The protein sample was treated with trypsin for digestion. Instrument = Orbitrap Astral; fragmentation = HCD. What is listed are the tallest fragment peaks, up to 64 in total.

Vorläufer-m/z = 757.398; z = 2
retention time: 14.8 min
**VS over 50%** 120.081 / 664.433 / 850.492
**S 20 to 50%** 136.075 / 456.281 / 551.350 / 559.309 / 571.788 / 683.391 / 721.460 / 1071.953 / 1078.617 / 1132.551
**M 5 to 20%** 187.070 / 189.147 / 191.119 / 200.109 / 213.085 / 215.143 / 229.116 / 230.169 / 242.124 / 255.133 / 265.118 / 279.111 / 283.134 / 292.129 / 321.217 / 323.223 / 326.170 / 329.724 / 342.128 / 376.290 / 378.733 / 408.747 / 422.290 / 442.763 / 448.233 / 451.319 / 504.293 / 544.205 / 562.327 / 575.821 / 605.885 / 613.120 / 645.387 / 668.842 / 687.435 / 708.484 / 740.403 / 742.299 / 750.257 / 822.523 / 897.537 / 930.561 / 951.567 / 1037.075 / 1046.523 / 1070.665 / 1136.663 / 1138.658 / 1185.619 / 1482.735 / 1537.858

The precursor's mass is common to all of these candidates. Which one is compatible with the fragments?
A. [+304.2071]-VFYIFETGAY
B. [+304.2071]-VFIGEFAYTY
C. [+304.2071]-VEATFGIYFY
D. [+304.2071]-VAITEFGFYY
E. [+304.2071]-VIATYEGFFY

B

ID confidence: 95%
Peak identities:
- 283.134: y2
- 551.350: b2
- 664.433: b3
- 721.460: b4
- 850.492: b5
- 265.118: y2-H2O
- 376.290: a1
- 120.081: imm F
- 136.075: imm Y